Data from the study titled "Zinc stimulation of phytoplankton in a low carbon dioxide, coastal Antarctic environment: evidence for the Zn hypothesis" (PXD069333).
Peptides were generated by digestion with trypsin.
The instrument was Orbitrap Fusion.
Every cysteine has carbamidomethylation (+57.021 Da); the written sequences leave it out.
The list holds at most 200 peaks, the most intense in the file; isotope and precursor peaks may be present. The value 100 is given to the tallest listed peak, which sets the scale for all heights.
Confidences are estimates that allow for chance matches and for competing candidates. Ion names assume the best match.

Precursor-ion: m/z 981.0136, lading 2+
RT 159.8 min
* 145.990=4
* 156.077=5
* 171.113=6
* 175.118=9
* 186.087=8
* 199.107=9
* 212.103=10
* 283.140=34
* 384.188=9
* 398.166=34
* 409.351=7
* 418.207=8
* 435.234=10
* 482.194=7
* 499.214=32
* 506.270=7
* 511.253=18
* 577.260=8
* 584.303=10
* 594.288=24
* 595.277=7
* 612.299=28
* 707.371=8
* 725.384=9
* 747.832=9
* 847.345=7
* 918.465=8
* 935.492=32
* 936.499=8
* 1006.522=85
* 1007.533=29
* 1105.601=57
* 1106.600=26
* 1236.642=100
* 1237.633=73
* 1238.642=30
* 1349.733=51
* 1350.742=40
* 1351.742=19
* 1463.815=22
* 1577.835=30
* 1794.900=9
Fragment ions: 1236.64 -> y12 | 1105.60 -> y11 | 1349.73 -> y13 | 1350.74 -> y13 M+1 | 283.14 -> internal PNA | 398.17 -> b4 | 935.49 -> y9 | 499.21 -> b5 | 612.30 -> b6 | 1106.60 -> y11 M+1 | 594.29 -> b6-H2O | 1351.74 -> y13 M+2 | 435.23 -> y3 | 212.10 -> internal PN | 584.30 -> a6 | 725.38 -> b7 | 175.12 -> y1 | 384.19 -> internal PNAT | 707.37 -> b7-H2O | 936.50 -> y9 M+1 | 418.21 -> y3-NH3 | 186.09 -> internal NA | 918.47 -> y9-NH3 | 595.28 -> b6-NH3 | 506.27 -> y4 | 482.19 -> b5-NH3 | 171.11 -> internal LG
Proposed peptide: DPNATIIMLGTGTGIAP(+15.99)FR
Confidence in the match: fair
Precursor neutral mass: 1960.013 Da